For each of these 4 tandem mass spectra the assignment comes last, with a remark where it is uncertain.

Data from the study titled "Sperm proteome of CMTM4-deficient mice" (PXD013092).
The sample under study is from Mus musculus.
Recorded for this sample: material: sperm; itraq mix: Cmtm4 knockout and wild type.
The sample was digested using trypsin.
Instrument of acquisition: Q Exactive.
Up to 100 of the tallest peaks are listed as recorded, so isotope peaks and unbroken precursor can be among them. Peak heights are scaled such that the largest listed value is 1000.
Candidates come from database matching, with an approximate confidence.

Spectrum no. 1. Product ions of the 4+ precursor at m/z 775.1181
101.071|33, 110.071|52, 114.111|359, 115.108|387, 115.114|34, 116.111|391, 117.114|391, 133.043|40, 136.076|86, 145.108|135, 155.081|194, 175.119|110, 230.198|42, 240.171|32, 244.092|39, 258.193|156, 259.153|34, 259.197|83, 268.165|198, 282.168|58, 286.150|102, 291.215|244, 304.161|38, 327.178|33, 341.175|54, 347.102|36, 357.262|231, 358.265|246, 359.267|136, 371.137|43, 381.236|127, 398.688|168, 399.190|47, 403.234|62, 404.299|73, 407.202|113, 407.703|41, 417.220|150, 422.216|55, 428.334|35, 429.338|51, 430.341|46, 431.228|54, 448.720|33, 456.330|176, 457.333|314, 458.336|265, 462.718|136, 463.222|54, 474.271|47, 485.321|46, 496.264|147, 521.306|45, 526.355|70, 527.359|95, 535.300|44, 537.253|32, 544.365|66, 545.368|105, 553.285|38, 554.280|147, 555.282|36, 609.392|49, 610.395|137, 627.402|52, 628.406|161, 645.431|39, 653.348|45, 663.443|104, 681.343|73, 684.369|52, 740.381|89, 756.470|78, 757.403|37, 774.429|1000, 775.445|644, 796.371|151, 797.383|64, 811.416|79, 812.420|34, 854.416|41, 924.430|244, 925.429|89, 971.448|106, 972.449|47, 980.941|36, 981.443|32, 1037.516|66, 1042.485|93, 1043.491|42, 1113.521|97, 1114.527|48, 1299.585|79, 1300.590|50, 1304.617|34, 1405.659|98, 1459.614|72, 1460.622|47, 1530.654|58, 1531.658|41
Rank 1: [+144.1021]-HVN[+0.9840]GQDQIVPGLYAC[+57.0215]GEAAC[+57.0215]ASVHGANR at M+1
Estimated confidence: good
Taxon: Mus musculus
Ion assignments: 175.119: y1; 417.220: y4; 554.280: y5; 653.348: y6; 327.178: y6^2+; 740.381: y7; 811.416: y8; 971.448: y9; 1042.485: y10; 1113.521: y11; 1299.585: y13; 1459.614: y14; 1530.654: y15; 980.941: y19^2+; 282.168: b1; 381.236: b2; 496.264: b3; 553.285: b4; 681.343: b5; 341.175: b5^2+; 796.371: b6; 398.688: b6^2+; 924.430: b7; 462.718: b7^2+; 1037.516: b8; 537.253: y5-NH3; 268.165: PGL internal; 347.102: C[+57.0215]GE internal; 431.228: PGLY internal; 101.071: immonium Q; 110.071: immonium H; 133.043: immonium C(cam); 136.076: immonium Y; 145.108: intact tag; 114.111: reporter ion; 115.108: reporter ion; 115.114: reporter ion; 116.111: reporter ion; 117.114: reporter ion; 399.190: b6^2+ iso1; 463.222: b7^2+ iso1; 555.282: y5 iso1; 812.420: y8 iso1; 925.429: b7 iso1; 972.449: y9 iso1; 981.443: y19^2+ iso1; 1043.491: y10 iso1; 1114.527: y11 iso1; 1300.590: y13 iso1; 1460.622: y14 iso1; 1531.658: y15 iso1

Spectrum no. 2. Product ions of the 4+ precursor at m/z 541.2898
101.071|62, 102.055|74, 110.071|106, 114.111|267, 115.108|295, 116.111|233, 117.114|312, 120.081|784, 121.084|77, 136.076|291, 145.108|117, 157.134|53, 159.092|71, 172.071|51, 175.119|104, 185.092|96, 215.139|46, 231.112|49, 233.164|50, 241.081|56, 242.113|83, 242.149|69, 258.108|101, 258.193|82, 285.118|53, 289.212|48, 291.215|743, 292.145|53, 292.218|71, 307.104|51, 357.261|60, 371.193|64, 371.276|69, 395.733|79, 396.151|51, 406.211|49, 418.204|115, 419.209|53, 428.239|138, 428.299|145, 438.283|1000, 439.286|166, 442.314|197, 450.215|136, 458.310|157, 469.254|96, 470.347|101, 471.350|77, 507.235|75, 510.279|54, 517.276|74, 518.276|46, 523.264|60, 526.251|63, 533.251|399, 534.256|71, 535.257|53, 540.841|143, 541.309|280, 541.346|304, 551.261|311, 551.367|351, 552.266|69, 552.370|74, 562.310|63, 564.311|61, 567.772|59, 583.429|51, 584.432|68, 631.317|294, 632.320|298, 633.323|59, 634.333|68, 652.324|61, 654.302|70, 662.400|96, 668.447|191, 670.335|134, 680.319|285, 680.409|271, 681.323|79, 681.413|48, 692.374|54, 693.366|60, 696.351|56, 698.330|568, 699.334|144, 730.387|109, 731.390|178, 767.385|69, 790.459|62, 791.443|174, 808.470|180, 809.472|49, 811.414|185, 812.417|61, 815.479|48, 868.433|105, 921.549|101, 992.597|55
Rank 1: [+144.1021]-M[+15.9949]SATFIGNSTAIQELFK[+144.1021]
Estimated confidence: tentative
Also possible: [+144.1021]-M[+15.9949]ASTFIGNSTAIQELFK[+144.1021] (speculative); [+144.1021]-MSSTFIGNSTAIQELFK[+144.1021] (speculative)
Ion assignments under the best match: 291.215: y1; 438.283: y2; 551.367: y3; 680.409: y4; 808.470: y5; 921.549: y6; 992.597: y7; 292.145: b1; 450.215: b3; 551.261: b4; 698.330: b5; 811.414: b6; 868.433: b7; 662.400: y4-H2O; 790.459: y5-H2O; 791.443: y5-NH3; 395.733: y5-H2O^2+; 533.251: b4-H2O; 634.333: b5-CH4SO; 680.319: b5-H2O; 523.264: a4; 670.335: a5; 172.071: GN internal; 242.149: IQ internal; 258.108: QE internal; 371.193: IQE internal; 101.071: immonium Q; 102.055: immonium E; 120.081: immonium F; 145.108: intact tag; 114.111: reporter ion; 115.108: reporter ion; 116.111: reporter ion; 117.114: reporter ion; 121.084: immonium F iso1; 292.218: y1 iso1; 439.286: y2 iso1; 534.256: b4-H2O iso1; 535.257: b4-H2O iso2; 552.266: b4 iso1; 552.370: y3 iso1; 681.323: b5-H2O iso1; 681.413: y4 iso1; 699.334: b5 iso1; 809.472: y5 iso1; 812.417: b6 iso1

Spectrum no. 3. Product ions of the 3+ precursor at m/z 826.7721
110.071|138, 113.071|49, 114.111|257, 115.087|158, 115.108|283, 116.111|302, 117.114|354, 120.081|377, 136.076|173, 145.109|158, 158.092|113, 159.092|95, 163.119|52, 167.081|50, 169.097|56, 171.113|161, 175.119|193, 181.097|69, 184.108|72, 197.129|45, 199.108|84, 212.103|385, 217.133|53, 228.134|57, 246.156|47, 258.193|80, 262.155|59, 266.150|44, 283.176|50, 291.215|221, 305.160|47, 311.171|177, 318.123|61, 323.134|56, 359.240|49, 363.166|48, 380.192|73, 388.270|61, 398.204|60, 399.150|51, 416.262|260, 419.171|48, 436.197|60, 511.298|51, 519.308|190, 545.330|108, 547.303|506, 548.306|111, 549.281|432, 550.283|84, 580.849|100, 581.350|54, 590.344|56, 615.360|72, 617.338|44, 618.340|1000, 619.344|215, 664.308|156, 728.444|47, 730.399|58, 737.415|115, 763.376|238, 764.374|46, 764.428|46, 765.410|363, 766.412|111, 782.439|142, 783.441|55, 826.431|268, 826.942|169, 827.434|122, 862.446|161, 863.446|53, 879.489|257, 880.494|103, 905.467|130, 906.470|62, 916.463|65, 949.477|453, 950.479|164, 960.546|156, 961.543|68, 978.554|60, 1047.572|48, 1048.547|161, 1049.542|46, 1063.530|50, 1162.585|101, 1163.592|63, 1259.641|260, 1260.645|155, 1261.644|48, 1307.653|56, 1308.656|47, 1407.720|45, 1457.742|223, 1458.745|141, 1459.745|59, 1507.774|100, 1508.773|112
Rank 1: [+144.1021]-LTGMAFRVPTPNVSVVDLTC[+57.0215]R at M+1
Estimated confidence: firm
Ion assignments: 175.119: y1; 436.197: y3; 549.281: y4; 664.308: y5; 763.376: y6; 862.446: y7; 949.477: y8; 1048.547: y9; 1162.585: y10; 1259.641: y11; 1457.742: y13; 258.193: b1; 359.240: b2; 416.262: b3; 547.303: b4; 618.340: b5; 765.410: b6; 158.092: y1-NH3; 318.123: y2-NH3; 419.171: y3-NH3; 388.270: a3; 519.308: a4; 590.344: a5; 737.415: a6; 171.113: PT-CO internal; 181.097: PT-H2O internal; 184.108: PN-CO internal; 197.129: VP internal; 199.108: PT internal; 212.103: PN internal; 311.171: PNV internal; 398.204: PNVS internal; 120.081: immonium F; 145.109: intact tag; 114.111: reporter ion; 115.108: reporter ion; 116.111: reporter ion; 117.114: reporter ion; 548.306: b4 iso1; 550.283: y4 iso1; 619.344: b5 iso1; 764.374: y6 iso1; 766.412: b6 iso1; 863.446: y7 iso1; 950.479: y8 iso1; 1049.542: y9 iso1; 1163.592: y10 iso1; 1260.645: y11 iso1; 1261.644: y11 iso2; 1458.745: y13 iso1; 1459.745: y13 iso2

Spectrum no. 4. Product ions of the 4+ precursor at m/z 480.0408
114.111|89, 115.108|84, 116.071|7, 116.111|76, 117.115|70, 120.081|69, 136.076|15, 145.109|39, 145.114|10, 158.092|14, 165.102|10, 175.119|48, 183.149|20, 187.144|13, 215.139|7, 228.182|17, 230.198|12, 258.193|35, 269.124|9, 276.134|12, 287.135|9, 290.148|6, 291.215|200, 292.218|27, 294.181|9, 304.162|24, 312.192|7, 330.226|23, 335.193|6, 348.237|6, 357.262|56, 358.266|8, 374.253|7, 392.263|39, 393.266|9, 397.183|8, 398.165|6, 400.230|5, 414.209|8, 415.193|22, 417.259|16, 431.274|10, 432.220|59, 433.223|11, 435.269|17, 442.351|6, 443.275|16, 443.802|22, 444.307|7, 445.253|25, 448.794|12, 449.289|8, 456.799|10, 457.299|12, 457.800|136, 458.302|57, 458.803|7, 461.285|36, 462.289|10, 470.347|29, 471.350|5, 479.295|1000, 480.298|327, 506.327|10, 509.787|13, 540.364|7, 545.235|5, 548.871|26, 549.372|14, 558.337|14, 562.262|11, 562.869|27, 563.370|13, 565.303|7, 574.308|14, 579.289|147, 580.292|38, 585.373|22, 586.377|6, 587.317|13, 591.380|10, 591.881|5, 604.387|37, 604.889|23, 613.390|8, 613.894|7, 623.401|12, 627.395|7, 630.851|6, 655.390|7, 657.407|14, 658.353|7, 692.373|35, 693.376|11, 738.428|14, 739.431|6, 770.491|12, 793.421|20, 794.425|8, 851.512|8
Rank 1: [+144.1021]-LVIN[+0.9840]GK[+144.1021]PITIFQER
Estimated confidence: firm
Precursor error: +0.1 ppm
Ion assignments: 175.119: y1; 304.162: y2; 432.220: y3; 579.289: y4; 290.148: y4^2+; 692.373: y5; 793.421: y6; 258.193: b1; 357.262: b2; 470.347: b3; 585.373: b4; 457.800: b6^2+; 506.327: b7^2+; 562.869: b8^2+; 613.390: b9^2+; 158.092: y1-NH3; 287.135: y2-NH3; 414.209: y3-H2O; 415.193: y3-NH3; 562.262: y4-NH3; 448.794: b6-H2O^2+; 449.289: b6-NH3^2+; 604.387: b9-H2O^2+; 230.198: a1; 442.351: a3; 187.144: IT-CO internal; 215.139: IT internal; 276.134: FQ internal; 294.181: PIT-H2O internal; 312.192: PIT internal; 330.226: GK[+144.1021] internal; 445.253: N[+0.9840]GK[+144.1021] internal; 540.364: GK[+144.1021]PI internal; 558.337: IN[+0.9840]GK[+144.1021] internal; 120.081: immonium F; 145.109: intact tag; 114.111: reporter ion; 115.108: reporter ion; 116.111: reporter ion; 117.115: reporter ion; 358.266: b2 iso1; 433.223: y3 iso1; 458.302: b6^2+ iso1; 458.803: b6^2+ iso2; 471.350: b3 iso1; 563.370: b8^2+ iso1; 580.292: y4 iso1; 586.377: b4 iso1; 604.889: b9-H2O^2+ iso1; 613.894: b9^2+ iso1; 693.376: y5 iso1; 794.425: y6 iso1